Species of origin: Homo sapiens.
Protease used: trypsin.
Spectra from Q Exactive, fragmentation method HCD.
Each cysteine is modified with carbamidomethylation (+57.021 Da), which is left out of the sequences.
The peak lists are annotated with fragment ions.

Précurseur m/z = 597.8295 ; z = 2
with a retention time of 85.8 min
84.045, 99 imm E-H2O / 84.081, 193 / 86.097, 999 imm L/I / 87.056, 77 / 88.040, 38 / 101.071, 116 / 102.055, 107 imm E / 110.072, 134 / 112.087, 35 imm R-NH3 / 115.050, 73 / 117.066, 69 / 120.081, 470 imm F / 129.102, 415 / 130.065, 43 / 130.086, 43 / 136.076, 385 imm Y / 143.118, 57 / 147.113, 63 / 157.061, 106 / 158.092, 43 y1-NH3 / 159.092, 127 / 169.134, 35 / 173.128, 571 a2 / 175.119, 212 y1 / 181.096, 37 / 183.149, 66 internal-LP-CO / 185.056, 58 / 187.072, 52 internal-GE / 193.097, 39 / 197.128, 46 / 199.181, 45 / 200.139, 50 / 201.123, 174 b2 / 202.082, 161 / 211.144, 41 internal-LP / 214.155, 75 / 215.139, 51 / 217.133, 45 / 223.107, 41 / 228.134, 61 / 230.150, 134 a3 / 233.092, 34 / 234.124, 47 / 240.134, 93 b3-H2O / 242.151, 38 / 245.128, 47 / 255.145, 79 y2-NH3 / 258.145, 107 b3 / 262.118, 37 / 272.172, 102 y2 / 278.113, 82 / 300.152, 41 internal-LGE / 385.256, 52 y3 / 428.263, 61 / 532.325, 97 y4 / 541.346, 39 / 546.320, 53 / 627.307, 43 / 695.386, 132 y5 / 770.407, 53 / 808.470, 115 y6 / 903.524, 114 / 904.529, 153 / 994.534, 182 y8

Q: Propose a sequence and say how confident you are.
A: SLGELYFLPR
ID confidence: 0.99

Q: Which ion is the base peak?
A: That peak, m/z 86.097, is imm L/I: the immonium ion of leucine or isoleucine.